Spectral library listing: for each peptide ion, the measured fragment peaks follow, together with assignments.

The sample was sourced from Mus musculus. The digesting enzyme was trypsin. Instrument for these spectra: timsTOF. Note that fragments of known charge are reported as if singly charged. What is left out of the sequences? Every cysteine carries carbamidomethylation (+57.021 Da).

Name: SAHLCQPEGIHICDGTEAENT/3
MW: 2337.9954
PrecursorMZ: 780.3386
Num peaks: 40
173.1276 23
185.0908 21
185.1638 24
186.1237 36
199.0715 35
213.1582 24
215.1379 22
216.0978 77 y_2-H2O
217.0818 100 y_2-NH3
226.0806 22
229.1530 24
234.1077 34 y_2
238.1170 22
254.1479 24
256.1286 31
272.1594 23
278.1203 28 b_3-H2O
296.1348 89 b_3
326.2067 60
327.1320 28
327.2073 85
328.1122 31
355.1944 22
409.2200 41 b_4
569.2440 22 b_5
697.3063 50 b_6
771.3402 28
888.8820 24 b_16++
935.3967 22
988.9245 31 b_18++
1093.5117 35 b_10
1107.4690 25
1230.5623 49 b_11
1354.6484 34
1374.7378 27
1418.6500 81
1758.7543 38 b_16-H2O
1887.8073 30 b_17-H2O
1905.8260 80 b_17
2105.8794 41 b_19
Confidence in the match: confident, 99%